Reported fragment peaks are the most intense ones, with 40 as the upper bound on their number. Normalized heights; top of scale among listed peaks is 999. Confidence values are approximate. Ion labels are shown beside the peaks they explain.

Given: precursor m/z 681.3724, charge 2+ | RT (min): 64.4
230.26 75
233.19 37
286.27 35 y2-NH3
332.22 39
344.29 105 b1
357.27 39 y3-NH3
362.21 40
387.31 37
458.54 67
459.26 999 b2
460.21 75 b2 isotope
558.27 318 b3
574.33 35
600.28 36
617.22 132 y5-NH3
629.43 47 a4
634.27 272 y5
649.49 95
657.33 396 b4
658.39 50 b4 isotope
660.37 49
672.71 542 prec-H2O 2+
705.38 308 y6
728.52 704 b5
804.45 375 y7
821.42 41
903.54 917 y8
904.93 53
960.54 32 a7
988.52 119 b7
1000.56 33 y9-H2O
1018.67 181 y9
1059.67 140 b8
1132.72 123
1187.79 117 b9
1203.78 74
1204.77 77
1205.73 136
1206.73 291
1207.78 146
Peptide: (tmt)-NDVVAPYAQR
P(correct): 0.99
Could also be: n/a
PTMs: a TMT 6/10/11-plex tag on the N-terminus; Formula: C57[13C]4H97N16[15N]O18; Calculated monoisotopic mass: 1360.7302 Da; Error: +0.0 ppm; Intensity explained: 80%; Precursor neutral mass: 1360.730 Da; Cleavage: one end was not made by the enzyme

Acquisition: The sample was obtained from Paratrimastix pyriformis. Conditions of this sample: material: cells; tmt channels: differential centrifugation subcellular fractions (LOPIT). Enzyme used for proteolysis: trypsin. Setup: Orbitrap Fusion, CID. MS2 resolution: low (0.5 m/z tolerance).